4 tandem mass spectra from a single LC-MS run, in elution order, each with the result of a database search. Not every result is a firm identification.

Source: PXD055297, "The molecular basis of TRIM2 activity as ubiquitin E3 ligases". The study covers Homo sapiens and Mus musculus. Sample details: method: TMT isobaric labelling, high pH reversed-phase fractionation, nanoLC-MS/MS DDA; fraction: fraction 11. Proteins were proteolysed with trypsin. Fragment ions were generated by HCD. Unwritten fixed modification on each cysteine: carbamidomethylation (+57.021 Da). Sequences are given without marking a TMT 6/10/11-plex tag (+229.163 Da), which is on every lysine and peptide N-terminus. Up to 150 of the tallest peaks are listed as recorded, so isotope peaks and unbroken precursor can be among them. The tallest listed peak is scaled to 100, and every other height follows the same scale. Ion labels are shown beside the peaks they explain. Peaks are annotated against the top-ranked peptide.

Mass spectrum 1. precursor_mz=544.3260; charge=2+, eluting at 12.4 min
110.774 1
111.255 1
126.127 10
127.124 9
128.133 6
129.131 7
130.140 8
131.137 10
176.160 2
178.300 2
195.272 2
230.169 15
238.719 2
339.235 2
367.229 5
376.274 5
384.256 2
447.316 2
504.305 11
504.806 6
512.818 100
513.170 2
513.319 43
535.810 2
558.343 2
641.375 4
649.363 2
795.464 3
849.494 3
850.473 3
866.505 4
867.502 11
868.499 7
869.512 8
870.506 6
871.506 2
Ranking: unassigned

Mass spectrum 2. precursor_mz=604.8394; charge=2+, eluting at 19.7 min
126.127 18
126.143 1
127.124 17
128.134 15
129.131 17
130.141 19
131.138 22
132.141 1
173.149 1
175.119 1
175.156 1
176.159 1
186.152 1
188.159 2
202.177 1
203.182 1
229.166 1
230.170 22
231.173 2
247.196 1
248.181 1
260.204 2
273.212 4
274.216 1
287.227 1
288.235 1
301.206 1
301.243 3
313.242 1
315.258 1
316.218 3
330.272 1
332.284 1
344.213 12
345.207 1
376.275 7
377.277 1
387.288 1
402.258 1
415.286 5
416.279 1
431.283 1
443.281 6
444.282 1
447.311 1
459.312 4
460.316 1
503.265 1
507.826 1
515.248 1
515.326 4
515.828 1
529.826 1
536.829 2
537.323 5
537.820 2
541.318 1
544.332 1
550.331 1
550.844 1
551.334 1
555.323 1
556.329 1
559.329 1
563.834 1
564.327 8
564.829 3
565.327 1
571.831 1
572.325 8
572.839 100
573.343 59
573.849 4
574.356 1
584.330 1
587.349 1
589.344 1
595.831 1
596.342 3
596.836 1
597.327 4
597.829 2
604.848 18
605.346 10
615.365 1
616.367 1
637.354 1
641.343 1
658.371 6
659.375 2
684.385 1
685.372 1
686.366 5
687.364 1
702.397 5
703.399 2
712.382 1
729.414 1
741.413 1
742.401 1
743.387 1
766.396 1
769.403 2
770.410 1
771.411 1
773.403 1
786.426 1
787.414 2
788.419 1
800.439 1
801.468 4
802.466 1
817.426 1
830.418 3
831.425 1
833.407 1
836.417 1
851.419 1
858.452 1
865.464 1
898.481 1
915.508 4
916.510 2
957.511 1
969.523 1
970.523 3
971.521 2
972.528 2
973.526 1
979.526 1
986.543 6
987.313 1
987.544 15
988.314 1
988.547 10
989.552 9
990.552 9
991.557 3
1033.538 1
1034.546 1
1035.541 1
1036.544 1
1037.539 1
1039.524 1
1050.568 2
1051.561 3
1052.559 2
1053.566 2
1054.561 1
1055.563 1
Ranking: unknown

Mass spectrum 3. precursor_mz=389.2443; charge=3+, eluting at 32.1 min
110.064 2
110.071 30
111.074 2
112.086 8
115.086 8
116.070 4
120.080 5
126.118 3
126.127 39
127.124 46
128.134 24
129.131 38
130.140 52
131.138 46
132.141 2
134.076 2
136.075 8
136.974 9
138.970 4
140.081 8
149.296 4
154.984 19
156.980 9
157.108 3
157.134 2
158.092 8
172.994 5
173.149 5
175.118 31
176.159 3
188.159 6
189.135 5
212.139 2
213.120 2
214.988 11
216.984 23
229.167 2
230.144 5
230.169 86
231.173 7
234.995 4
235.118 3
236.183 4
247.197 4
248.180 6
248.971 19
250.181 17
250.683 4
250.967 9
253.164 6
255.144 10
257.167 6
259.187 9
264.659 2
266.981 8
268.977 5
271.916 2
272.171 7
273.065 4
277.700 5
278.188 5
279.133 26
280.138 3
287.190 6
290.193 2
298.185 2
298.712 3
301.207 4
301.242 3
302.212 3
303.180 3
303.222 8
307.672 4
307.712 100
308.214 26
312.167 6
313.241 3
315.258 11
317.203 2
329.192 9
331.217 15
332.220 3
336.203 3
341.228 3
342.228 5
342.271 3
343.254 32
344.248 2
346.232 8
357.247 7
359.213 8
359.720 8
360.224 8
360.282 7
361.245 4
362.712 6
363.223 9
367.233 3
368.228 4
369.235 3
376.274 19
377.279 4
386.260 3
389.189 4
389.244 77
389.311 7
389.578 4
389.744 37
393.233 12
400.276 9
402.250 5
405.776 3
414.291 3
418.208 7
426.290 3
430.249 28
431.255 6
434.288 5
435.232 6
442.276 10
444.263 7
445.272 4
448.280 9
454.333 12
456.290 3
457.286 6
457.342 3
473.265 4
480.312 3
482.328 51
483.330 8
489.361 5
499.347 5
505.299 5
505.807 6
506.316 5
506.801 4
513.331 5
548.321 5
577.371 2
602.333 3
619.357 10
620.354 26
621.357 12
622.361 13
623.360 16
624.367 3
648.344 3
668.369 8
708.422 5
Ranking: no peptide assigned

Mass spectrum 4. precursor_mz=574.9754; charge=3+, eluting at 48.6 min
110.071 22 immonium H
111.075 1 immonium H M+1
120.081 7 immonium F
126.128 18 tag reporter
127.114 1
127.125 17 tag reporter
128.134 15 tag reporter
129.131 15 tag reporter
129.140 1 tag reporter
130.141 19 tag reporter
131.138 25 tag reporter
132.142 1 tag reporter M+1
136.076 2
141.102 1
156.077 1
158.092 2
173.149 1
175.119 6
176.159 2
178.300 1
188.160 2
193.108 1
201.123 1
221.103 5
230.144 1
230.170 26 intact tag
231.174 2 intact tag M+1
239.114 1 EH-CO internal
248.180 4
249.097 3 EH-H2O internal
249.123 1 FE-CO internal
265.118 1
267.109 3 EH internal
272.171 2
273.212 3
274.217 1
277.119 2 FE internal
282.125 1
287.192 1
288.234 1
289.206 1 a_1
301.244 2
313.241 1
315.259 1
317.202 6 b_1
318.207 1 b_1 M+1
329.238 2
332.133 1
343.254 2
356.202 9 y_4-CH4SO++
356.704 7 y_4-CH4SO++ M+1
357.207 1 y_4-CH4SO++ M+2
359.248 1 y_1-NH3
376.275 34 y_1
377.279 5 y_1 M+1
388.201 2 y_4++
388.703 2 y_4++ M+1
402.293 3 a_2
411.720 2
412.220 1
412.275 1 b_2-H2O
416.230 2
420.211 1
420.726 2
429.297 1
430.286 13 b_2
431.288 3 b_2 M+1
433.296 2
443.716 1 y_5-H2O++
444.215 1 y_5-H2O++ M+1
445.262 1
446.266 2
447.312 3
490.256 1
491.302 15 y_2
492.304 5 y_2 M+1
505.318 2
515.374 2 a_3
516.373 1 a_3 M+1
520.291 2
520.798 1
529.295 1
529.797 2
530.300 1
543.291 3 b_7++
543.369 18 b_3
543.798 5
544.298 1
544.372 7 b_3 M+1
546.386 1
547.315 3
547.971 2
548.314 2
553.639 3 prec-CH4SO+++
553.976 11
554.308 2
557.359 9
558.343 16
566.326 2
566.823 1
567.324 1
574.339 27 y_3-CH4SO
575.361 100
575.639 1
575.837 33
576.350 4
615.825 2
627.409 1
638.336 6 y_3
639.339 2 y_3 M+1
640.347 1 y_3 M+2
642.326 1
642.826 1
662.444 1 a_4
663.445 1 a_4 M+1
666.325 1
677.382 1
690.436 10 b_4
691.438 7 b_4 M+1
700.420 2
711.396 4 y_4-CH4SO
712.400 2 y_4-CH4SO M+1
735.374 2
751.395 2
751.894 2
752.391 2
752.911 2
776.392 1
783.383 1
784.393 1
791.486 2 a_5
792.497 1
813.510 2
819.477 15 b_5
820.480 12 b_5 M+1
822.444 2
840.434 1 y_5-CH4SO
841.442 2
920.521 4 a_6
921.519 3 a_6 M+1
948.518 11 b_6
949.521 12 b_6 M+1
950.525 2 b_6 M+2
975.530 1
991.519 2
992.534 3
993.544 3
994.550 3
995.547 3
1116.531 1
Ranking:
  SIIFEEHM[+15.9949]DK [firm]
Monoisotopic mass: 1721.9064 Da
Bond coverage: 9 of 9